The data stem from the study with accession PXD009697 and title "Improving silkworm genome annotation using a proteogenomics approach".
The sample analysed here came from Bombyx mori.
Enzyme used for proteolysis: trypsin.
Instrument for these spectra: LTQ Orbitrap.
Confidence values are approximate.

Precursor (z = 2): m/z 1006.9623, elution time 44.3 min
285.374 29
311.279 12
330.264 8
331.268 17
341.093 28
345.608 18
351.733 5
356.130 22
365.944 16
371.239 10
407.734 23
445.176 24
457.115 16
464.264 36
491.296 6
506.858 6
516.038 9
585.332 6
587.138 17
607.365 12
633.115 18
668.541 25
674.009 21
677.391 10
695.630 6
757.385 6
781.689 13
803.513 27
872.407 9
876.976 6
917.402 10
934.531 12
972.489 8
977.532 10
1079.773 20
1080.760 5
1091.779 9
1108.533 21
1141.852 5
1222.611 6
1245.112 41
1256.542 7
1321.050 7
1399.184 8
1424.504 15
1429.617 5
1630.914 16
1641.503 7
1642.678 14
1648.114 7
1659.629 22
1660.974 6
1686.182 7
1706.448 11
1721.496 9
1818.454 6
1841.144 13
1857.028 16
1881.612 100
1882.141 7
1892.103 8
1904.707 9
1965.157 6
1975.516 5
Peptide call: AFDDEDVIHVDGDVN[Deamidated]PVR (medium)
Neutral mass: 2011.910 Da
Peak assignments: 371.239 -> y3+ | 585.332 -> y5+ | 757.385 -> y7+ | 872.407 -> y8+ | 1108.533 -> y10+ | 1256.542 -> b11+ | 1642.678 -> b15+